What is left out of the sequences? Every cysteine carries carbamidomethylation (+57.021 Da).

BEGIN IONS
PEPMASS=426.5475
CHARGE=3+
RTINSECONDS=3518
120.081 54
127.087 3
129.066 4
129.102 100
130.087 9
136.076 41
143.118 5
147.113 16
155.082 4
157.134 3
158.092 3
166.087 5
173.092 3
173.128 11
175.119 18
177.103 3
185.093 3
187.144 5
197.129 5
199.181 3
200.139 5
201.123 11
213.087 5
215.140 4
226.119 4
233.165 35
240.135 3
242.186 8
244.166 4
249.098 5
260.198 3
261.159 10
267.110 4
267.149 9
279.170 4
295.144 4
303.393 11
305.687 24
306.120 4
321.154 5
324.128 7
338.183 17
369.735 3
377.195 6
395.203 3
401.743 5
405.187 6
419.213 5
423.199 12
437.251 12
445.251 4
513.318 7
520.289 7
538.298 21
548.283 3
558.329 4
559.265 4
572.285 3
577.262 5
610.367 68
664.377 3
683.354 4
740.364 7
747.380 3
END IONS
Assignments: y1 (175.119) | y2 (338.183) | y3 (437.251) | y4 (538.298) | b2 (267.110) | b3 (324.128) | b4 (423.199) | y1-NH3 (158.092) | y2-NH3 (321.154) | y4-H2O (520.289) | y5-H2O (683.354) | y7-H2O 2+ (419.213) | b2-H2O (249.098) | b3-H2O (306.120) | b4-H2O (405.187) | b6-H2O (559.265) | a4 (395.203) | immonium Y (136.076)
Call: EHGVPGYTVYR [almost certain, 99%]
Chemical formula: C58H84N16O17
Share of listed intensity explained: 26%
Bond coverage: 7 of 10
Residues the ladder does not order: E1-H2, P5-Y7

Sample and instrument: The digestion used trypsin. Peptide fragmentation: HCD.